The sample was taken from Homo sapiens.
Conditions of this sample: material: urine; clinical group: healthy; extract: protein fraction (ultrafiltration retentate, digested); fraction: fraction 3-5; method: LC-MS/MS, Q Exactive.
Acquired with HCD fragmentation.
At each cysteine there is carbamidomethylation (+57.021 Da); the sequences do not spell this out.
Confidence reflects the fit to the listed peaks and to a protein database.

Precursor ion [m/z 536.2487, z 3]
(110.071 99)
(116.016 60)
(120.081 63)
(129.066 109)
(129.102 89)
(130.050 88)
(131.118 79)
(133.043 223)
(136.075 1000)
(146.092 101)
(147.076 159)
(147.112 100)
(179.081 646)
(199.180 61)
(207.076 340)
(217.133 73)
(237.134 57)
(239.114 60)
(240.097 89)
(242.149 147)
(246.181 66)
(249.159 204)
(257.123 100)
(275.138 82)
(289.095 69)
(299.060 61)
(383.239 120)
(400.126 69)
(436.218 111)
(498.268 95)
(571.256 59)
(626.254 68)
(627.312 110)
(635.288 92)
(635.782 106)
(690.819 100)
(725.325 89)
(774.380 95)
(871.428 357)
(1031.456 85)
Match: [+43.0058]-YLQQCPFEDHVK [confident]
Modified residues: carbamylation on the N-terminus
Monoisotopic mass: 1605.7246 Da
Mass error: -0.2 ppm
Explained intensity: 76%
Bond coverage: 9 of 11
Organism: Homo sapiens
Residues whose order the peaks leave open: L2-Q4
Fragment matches:
147.112: y(1) +K
246.181: y(2) +V
383.239: y(3) +H
498.268: y(4) +D
627.312: y(5) +E
774.380: y(6) +F
871.428: y(7) +P
436.218: y(7)^2
1031.456: y(8) +C
207.076: b(1) +[+43.0058]-Y
129.102: y(1)-H2O
571.256: y(9)-H2O^2
635.288: y(10)-H2O^2
635.782: y(10)-NH3^2
179.081: a(1)
237.134: HV internal
242.149: LQ internal
257.123: QQ internal
289.095: QC internal
626.254: PFEDH internal
725.325: PFEDHV internal
110.071: immonium H
120.081: immonium F
133.043: immonium C(cam)
136.075: immonium Y